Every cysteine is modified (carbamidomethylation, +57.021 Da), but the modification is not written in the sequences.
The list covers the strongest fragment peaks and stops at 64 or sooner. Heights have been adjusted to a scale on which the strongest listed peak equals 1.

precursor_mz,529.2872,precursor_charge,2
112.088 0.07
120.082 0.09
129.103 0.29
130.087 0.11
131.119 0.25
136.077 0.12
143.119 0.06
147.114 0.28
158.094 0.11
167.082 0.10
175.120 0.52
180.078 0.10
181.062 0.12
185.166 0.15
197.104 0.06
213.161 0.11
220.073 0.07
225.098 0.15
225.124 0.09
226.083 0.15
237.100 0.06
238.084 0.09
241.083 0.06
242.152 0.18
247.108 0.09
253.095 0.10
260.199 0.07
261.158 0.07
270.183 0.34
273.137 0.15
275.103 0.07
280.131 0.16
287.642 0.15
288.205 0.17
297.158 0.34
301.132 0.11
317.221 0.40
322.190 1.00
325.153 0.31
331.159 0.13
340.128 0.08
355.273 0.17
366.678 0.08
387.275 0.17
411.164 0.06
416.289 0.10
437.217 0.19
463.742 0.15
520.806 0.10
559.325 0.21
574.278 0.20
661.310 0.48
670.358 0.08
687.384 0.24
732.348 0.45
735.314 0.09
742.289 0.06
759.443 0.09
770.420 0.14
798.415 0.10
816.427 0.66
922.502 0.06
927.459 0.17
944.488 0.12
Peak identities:
y7+	816.43
y1+	175.12
y6+	687.38
y5+	559.33
b2+	242.15
y3+	387.28
y8-NH3+	927.46
y8-H2O++	463.74
y8+	944.49
y1-NH3+	158.09
y7-H2O+	798.42
b2-NH3+	225.12
y6-NH3+	670.36
immonium R-NH3	112.09
Sequences that fit:
1. IQEQGDLVR | almost certain, 99%
PTMs: none | Elemental formula: C44H76N14O16 | Calculated mass: 1056.5564 Da | Mass error: +3.3 ppm | Explained intensity: 25% | Measured neutral mass: 1056.560 Da | Residues the ladder does not order: G5-D6, L7-V8

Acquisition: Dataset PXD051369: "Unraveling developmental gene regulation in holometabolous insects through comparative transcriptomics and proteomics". The analysed material came from Bombyx mori. Sample conditions: material: whole animal; time: egg, freshly laid (white); stage: egg. The proteins were cleaved with trypsin. The instrument in this experiment was Orbitrap Exploris 480; ions were fragmented by HCD.